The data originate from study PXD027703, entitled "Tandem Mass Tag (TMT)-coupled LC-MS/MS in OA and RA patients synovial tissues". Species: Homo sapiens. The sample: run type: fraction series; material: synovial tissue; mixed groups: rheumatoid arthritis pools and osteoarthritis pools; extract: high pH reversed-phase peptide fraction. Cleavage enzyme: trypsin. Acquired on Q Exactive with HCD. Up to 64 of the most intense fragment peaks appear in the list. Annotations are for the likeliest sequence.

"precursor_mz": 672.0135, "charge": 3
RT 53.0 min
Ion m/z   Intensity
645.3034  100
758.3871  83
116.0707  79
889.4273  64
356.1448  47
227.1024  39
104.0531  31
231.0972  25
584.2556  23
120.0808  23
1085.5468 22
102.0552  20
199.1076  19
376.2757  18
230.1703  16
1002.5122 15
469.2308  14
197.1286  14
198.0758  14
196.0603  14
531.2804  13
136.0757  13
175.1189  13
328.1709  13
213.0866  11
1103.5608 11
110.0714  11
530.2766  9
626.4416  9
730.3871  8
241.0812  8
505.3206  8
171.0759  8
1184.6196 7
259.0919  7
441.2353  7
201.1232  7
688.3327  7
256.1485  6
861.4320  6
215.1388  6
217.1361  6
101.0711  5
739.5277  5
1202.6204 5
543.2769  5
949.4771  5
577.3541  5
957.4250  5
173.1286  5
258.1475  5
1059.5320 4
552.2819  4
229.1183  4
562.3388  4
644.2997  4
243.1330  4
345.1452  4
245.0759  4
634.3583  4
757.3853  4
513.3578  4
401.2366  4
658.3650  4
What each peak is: 116.0707 = y1 +P, 231.0972 = y2 +D, 401.2366 = b2 +[TMT6plex]-GN, 530.2766 = b3 +E, 645.3034 = b4 +D, 758.3871 = b5 +I, 889.4273 = b6 +M, 1002.5122 = b7 +I, 1103.5608 = b8 +T, 1202.6204 = b9 +V, 213.0866 = y2-H2O, 584.2556 = y5-H2O, 1085.5468 = b8-H2O, 1184.6196 = b9-H2O, 861.4320 = a6, 173.1286 = int. TV-CO, 197.1286 = int. IT-H2O, 199.1076 = int. PE-CO, 201.1232 = int. TV, 215.1388 = int. IT, 227.1024 = int. PE, 229.1183 = int. DI, 241.0812 = int. EE-H2O, 243.1330 = int. EI, 245.0759 = int. ED, 259.0919 = int. EE, 356.1448 = int. PEE, 469.2308 = int. IPEE, 102.0552 = E immonium, 104.0531 = M immonium, 230.1703 = whole tag
Proposed sequence: [TMT6plex]-GNEDIMITVIPEEIDP [confident, 99%]
Modified residues: a TMT 6/10/11-plex tag on the N-terminus; Formula: C85[13C]4H145N18[15N]O31S; Intensity explained: 73%; Backbone bonds with an ion: 10 of 15; Protein match: Serine protease HTRA1 (HTRA1, Q92743); Precursor neutral mass: 2013.019 Da; Residues the ladder does not order: G1-N2, I10-I14